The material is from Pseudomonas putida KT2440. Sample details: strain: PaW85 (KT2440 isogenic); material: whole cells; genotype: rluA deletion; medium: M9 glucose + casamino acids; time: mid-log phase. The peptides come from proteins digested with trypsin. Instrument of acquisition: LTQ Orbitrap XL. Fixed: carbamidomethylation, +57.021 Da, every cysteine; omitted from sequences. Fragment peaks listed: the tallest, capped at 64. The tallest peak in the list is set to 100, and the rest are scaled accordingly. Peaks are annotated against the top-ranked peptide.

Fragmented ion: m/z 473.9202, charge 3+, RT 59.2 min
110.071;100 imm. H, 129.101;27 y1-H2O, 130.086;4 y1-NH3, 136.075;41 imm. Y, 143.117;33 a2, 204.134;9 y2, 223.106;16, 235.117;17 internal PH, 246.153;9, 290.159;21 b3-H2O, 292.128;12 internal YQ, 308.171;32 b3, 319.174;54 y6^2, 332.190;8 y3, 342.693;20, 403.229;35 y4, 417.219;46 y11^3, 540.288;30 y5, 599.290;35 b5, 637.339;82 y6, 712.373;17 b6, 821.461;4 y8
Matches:
  GLHYQLAPHAQGK (confidence 99%)
Modified residues: none | Calculated mass: 1418.7419 Da | Precursor mass error: -2.2 ppm | Intensity explained: 93% | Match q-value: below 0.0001 | Taxon: Pseudomonas putida